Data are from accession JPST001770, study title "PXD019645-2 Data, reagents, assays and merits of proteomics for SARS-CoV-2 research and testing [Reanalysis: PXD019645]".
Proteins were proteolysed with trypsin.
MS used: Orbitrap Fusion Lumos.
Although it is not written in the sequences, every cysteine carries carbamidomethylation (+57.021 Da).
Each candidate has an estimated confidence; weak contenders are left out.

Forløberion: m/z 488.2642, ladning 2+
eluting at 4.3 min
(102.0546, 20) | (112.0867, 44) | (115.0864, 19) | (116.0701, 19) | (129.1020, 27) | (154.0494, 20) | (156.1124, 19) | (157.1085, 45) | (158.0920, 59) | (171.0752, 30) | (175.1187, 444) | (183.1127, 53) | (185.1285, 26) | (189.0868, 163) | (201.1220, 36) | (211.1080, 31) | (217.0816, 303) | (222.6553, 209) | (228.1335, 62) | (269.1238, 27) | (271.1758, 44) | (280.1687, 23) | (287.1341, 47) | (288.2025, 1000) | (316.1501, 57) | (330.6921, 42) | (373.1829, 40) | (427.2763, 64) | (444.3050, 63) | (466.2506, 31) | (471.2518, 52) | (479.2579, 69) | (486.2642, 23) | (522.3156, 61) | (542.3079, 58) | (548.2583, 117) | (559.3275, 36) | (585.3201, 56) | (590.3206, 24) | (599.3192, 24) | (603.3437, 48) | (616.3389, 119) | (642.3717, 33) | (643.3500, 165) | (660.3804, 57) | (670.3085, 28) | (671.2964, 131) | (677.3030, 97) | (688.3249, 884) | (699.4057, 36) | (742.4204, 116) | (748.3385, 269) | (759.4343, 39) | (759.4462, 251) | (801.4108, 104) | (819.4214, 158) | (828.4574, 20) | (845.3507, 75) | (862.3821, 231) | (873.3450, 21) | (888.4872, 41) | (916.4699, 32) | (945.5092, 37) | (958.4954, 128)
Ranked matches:
* SEVTDLRR (prob. 55%)
* SEVTDRLR (prob. 40%)
Neutral mass: 974.514 Da
Identified fragments (top candidate): immonium E (102.0546); immonium R-NH3 (112.0867); y1-H2O (157.1085); y1-NH3 (158.0920); y1 (175.1187); a2 (189.0868); b2 (217.0816); y4²⁺ (280.1687); b3 (316.1501); y5²⁺ (330.6921); y3-NH3 (427.2763); y3 (444.3050); p-H2O²⁺ (479.2579); internal TDLR (486.2642); y4-NH3 (542.3079); y4 (559.3275); y5-H2O (642.3717); y5-NH3 (643.3500); y5 (660.3804); y6-NH3 (742.4204); y6 (759.4462); b7 (801.4108); y7 (888.4872)